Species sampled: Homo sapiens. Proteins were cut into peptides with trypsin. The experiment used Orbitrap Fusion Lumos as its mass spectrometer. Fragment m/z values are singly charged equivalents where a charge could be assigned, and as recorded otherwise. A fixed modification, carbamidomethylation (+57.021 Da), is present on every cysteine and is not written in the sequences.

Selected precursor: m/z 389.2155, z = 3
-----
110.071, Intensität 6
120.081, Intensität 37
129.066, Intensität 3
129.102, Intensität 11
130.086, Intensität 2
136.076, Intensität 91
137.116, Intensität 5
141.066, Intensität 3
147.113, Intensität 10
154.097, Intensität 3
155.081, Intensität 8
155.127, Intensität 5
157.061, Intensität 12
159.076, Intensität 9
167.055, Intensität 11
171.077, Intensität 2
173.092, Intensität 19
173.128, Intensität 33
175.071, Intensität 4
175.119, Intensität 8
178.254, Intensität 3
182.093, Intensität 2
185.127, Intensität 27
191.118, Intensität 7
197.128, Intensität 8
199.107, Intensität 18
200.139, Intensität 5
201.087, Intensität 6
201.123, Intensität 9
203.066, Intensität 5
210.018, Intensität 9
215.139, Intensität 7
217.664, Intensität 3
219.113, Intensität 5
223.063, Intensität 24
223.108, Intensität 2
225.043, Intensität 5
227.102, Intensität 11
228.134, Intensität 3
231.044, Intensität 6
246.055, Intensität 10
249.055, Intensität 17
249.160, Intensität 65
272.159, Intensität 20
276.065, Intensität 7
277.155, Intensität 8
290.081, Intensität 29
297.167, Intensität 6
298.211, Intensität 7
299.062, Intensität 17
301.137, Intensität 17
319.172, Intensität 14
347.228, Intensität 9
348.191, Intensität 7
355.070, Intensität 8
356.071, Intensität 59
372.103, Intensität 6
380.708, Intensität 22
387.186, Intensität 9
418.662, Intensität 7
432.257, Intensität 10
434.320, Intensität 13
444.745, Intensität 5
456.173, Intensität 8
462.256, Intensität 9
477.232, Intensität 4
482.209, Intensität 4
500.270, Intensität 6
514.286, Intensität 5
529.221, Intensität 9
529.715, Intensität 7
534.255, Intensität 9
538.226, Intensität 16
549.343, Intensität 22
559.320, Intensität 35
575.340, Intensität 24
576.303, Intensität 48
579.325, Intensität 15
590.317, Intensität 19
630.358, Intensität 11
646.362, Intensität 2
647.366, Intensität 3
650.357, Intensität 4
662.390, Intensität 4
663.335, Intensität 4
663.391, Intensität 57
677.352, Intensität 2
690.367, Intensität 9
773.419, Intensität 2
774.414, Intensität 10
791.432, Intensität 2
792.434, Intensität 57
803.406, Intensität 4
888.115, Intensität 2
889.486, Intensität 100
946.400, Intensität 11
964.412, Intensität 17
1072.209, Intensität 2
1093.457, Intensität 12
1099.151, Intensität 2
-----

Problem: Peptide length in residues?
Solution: It contains 9 residues.

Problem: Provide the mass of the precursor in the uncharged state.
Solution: Neutral mass = 3 × (m/z − 1.00728) = 1164.625 Da.

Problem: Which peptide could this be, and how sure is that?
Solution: YLPENDLK(+8)R(+10) - near certain

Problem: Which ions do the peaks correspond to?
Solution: y1 (185.127) | y3 (434.320) | y3++ (217.664) | y4 (549.343) | y5 (663.391) | y6 (792.434) | y7 (889.486) | y7+++ (297.167) | b2 (277.155) | y5-NH3 (646.362) | a2 (249.160) | int. PEND (456.173) | imm. Y (136.076)